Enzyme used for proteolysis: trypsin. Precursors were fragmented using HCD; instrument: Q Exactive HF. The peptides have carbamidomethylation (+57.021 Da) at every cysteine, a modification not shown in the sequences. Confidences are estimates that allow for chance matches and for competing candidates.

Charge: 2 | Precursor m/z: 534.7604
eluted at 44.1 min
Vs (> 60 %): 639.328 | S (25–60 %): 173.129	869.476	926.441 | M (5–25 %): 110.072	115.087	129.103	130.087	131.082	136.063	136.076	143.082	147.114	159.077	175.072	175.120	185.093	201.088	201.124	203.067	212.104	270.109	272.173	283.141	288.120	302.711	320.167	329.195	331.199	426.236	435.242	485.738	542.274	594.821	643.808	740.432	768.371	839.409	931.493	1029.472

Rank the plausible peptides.
AASAEPYGFR 0.99

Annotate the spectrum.
115.087: a2, 131.082: internal AS-CO, 136.076: imm. Y, 143.082: b2, 159.077: internal AS, 175.120: y1, 201.088: internal AE, 212.104: b3-H2O, 270.109: internal SAE-H2O, 283.141: b4-H2O, 288.120: internal SAE, 320.167: y5 2+, 542.274: y4, 639.328: y5, 768.371: y6, 839.409: y7, 926.441: y8

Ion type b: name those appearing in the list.
b2.

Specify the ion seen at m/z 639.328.
m/z 639.328 is identified as y5, representing the last 5 residues (PYGFR), charge 1+.

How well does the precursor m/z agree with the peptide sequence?
We calculate m/z 534.7591, so the error is +2.5 ppm.

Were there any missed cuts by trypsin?
Zero.